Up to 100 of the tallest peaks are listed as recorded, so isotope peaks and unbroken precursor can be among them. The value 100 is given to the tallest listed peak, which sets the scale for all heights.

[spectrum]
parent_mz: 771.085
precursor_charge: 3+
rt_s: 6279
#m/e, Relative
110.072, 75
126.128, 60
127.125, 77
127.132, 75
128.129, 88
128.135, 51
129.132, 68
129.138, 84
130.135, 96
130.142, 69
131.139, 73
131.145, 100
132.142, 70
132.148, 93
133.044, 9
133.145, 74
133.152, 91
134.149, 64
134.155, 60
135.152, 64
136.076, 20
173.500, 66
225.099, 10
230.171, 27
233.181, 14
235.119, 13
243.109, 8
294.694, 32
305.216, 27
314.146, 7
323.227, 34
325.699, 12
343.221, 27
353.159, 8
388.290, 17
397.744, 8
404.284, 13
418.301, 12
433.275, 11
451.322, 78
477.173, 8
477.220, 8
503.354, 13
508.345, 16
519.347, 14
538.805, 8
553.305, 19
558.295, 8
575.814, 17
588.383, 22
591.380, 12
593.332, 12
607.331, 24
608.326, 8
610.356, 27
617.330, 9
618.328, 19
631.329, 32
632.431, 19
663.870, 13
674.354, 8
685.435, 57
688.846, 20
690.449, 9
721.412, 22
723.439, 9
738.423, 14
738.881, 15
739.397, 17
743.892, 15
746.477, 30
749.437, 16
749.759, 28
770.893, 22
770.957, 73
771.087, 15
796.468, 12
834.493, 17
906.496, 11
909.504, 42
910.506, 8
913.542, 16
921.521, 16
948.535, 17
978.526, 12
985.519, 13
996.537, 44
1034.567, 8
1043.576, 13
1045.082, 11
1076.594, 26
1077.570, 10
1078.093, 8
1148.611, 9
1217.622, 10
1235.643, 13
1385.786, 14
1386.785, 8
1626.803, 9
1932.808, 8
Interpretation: [TMTpro]-LTLNC[Carbamidomethyl]QNSYVEPHK[TMTpro]
Conf.: 0.99
Could also be: none close
Elemental formula: C89[13C]14H165N23[15N]4O30S | Calculated mass: 2310.2287 Da | Matched intensity: 65% | Organism: Mus musculus
Peak annotations: 131.145 reporter ion, 130.135 reporter ion, 132.148 reporter ion, 133.152 reporter ion, 128.129 reporter ion, 129.138 reporter ion, 451.322 y1, 127.125 reporter ion, 127.132 reporter ion, 110.072 imm(H), 133.145 reporter ion, 131.139 reporter ion, 132.142 reporter ion, 130.142 reporter ion, 129.132 reporter ion, 135.152 reporter ion, 134.149 reporter ion, 126.128 reporter ion, 134.155 reporter ion, 685.435 y3, 128.135 reporter ion, 294.694 y2^2+, 746.477 b4, 343.221 y3^2+, 305.216 cleaved tag, 588.383 y2, 136.076 imm(Y), 632.431 b3, 913.542 y5, 771.087 precursor^3+, 519.347 b2, 1235.643 b8, 796.468 y4-18, 418.301 b1, 906.496 b5, 1217.622 b8-18, 133.044 imm(C(cam)), 1148.611 b7, 1626.803 b11, 1034.567 b6, 538.805 y6^2+

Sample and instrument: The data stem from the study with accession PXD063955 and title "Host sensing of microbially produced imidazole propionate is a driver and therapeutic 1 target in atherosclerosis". Sample species: Mus musculus. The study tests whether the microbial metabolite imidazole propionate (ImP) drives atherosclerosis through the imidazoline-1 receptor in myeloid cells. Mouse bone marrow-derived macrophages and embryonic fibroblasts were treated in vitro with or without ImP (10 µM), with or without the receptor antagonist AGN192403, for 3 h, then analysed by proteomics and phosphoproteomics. The sample was digested using trypsin. The spectra come from Orbitrap Fusion, and fragmentation was by HCD.